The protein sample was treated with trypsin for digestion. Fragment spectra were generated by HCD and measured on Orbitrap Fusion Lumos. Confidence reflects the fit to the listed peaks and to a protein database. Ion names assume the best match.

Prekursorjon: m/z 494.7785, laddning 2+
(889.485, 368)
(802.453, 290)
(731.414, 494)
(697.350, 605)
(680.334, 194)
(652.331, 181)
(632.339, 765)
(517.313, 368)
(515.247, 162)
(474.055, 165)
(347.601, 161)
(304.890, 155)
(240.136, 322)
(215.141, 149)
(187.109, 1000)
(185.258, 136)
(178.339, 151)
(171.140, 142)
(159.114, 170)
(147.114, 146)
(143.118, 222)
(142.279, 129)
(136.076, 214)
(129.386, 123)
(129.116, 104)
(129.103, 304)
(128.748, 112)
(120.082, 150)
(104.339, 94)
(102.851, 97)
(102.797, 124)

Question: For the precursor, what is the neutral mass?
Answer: First m/z − 1.00728, then × 2: 987.542 Da.

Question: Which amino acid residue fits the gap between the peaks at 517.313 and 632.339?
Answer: They sit 115.026 apart, and that matches aspartate (D) (residue mass 115.027).

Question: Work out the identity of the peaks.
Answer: y4 517.31; y5 +D 632.34; y6 +V 731.41; y7 +A 802.45; y8 +S 889.49; b2 +VS 187.11; b3-H2O 240.14; a2 159.11; internal TI 215.14; immonium R 129.12

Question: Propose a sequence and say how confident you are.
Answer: VSAVDTIQR [99%]

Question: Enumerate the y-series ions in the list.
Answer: y4, y5, y6, y7 and y8.

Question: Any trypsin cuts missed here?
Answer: Zero missed sites.